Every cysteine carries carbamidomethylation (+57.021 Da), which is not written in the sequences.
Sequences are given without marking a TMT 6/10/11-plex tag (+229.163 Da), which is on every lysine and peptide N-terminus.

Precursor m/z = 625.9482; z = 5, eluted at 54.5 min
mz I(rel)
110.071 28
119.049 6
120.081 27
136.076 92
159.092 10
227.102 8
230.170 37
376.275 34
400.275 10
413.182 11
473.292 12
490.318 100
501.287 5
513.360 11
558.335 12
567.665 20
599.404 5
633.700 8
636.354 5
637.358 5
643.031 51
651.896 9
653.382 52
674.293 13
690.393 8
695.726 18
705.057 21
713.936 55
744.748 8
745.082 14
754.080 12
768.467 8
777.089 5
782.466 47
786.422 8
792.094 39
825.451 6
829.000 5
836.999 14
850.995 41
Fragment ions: 376.275: y1 +K, 490.318: y2 +N, 653.382: y3 +Y, 400.275: b2 +VA, 513.360: b3 +L, 713.936: b9 2+, 782.466: b10 2+ +H, 850.995: b11 2+ +H, 567.665: b11 3+, 643.031: b13 3+ +PE, 705.057: b14 3+ +W, 754.080: b15 3+ +F, 792.094: b16 3+ +N, 473.292: y2-NH3, 636.354: y3-NH3, 227.102: int. PE, 413.182: int. PEW, 674.293: int. PEWFN, 110.071: Imm-H, 120.081: Imm-F, 136.076: Imm-Y, 159.092: Imm-W, 230.170: tag ion
Potential peptides:
1. VALQAEKLDHHPEWFNVYNK (prob. 99%)
Molecular formula: C137[13C]12H224N33[15N]3O37
Precursor error: -0.7 ppm
Intensity explained: 83%
Cleavages seen: 12 of 19
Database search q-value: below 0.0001
Measured neutral mass: 3124.705 Da
Residues whose order the peaks leave open: V1-A2, Q4-D9, P12-E13

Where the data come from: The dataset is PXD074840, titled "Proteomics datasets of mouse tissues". In terms of species, the sample is from Mus musculus. Tissue lysis in RIPA, acetone precipitation, trypsin digestion, TMT11plex labelling, ZIC-HILIC glycopeptide enrichment; Vanquish Neo nanoLC, Orbitrap Exploris 240, DDA stepped HCD. The sample: strain: C57BL/6N; sex: male and female mixed in TMT set. Enzymatic digestion was performed using trypsin. Spectra were acquired by HCD fragmentation; the instrument was Orbitrap Exploris 240.